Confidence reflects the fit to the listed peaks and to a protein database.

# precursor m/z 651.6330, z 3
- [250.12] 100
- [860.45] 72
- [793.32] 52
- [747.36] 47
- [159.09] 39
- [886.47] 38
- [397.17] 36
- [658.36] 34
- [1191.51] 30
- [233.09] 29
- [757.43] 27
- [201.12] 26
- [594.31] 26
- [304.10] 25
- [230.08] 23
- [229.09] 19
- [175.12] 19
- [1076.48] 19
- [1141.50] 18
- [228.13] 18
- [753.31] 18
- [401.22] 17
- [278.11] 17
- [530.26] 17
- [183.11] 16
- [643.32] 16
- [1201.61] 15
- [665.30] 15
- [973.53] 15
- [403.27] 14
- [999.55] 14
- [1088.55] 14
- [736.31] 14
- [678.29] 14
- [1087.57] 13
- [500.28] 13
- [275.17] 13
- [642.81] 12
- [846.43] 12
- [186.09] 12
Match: NYDNNMNNIINDDKQK 0.99
Modifications: none
Elemental formula: C79H125N25O31S
Monoisotopic mass: 1951.8694 Da
Intensity explained: 31%
Bonds covered: 8 of 15
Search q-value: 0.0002
Observed mass: 1951.877 Da
Peak labels: a2 = 250.12, y7 = 860.45, y6 = 747.36, b2 = 278.11, y10 = 1201.61, y8 = 973.53, y3 = 403.27, y9 = 1087.57, y2 = 275.17

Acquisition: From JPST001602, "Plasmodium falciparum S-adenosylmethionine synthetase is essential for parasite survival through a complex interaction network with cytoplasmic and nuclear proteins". Sample details: organism: Plasmodium falciparum; strain: NF54; extract: streptavidin pull-down of biotinylated proteins; method: nanoLC-MS/MS Orbitrap Exploris 480 DDA positive mode. Proteins were cut into peptides with trypsin. Fragmentation was carried out by HCD.